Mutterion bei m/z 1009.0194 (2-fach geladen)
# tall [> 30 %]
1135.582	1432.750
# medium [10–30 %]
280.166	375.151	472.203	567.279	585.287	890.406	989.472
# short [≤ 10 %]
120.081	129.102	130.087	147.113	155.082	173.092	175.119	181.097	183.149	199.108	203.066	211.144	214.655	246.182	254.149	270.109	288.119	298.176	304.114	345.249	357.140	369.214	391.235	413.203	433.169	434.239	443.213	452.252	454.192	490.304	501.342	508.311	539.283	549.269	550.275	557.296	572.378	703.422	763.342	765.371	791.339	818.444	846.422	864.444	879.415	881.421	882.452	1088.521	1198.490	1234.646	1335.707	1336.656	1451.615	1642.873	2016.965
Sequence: ATDSPLPTVPGYDMAGVVVK
Chance of being right: 99%
Modifications: none
Elemental formula: C90H145N21O29S
Error: +0.2 ppm
Backbone bonds with an ion: 15 of 19
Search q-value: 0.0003
Observed mass: 2016.024 Da
Matched peaks: 1135.582 (y11), 1432.750 (y14), 585.287 (b6), 567.279 (b6-H2O), 472.203 (b5), 375.151 (b4), 280.166 (int. SPL-H2O), 129.102 (y1-H2O), 298.176 (int. SPL), 454.192 (b5-H2O), 864.444 (b9-H2O), 183.149 (int. PL-CO), 181.097 (int. PT-H2O), 211.144 (int. PL), 882.452 (b9), 1234.646 (y12), 557.296 (a6), 1642.873 (y16), 765.371 (b8-H2O), 703.422 (y7), 501.342 (y5), 199.108 (int. PT), 357.140 (b4-H2O), 147.113 (y1), 818.444 (y8), 203.066 (int. DS), 173.092 (b2), 452.252 (int. PTVPG), 345.249 (y3), 270.109 (b3-H2O), 413.203 (int. DSPL), 433.169 (int. PGYD), 508.311 (int. PLPTV), 288.119 (b3), 572.378 (y6), 246.182 (y2), 304.114 (int. TDS), 155.082 (b2-H2O), 130.087 (y1-NH3), 254.149 (int. VPG), 1335.707 (y13)

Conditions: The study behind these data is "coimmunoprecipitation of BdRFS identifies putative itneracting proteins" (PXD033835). In terms of species, the sample is from Brachypodium distachyon. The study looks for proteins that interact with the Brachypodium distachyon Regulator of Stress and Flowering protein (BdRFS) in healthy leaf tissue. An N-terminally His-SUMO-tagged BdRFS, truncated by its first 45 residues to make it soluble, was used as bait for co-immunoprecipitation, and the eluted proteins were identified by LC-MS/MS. Co-IP eluates run briefly on 12.5% SDS-PAGE, excised as single band, reduced, alkylated, in-gel trypsin digested; nanoLC on C18 PepMap 25 cm, 30 min gradient; Q Exactive HF-X top-15 DDA with HCD. Recorded for this sample: material: leaf; health: healthy; extract: co-immunoprecipitation eluate, in-gel trypsin digest. Enzymatic digestion was performed using trypsin. Where isotope peaks gave a fragment's charge, it was converted to its singly charged m/z.